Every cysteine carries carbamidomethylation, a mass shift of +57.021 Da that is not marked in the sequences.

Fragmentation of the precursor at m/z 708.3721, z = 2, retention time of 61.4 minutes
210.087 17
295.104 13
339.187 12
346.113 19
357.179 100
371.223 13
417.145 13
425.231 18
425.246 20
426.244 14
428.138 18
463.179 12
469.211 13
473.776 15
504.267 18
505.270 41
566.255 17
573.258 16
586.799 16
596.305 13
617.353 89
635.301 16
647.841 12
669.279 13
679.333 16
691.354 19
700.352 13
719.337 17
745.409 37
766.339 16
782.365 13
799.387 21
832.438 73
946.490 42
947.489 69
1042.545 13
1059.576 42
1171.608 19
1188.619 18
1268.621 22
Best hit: INELNSQIDELK [secure, 99%]
PTMs: none; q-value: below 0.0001; Neutral mass: 1414.730 Da; Order not fixed by the main ion series: I1-N2, D9-K12
Fragment ions:
- b_3, 357.18
- y_5, 617.35
- y_7, 832.44
- y_8, 946.49
- y_9, 1059.58
- y_6, 745.41
- b_7, 799.39
- y_4, 504.27
- y_10, 1188.62
- y_3-H2O, 371.22
- b_7-NH3, 782.37
- y_9-NH3, 1042.55

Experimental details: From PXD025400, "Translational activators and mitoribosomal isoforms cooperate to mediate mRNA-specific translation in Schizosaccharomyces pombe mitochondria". Sample source (organism): Schizosaccharomyces pombe 927. Sample conditions: material: mitochondria; extract: anti-cMyc immunoprecipitate. Digestion of the proteins employed trypsin. These spectra were measured on timsTOF Pro.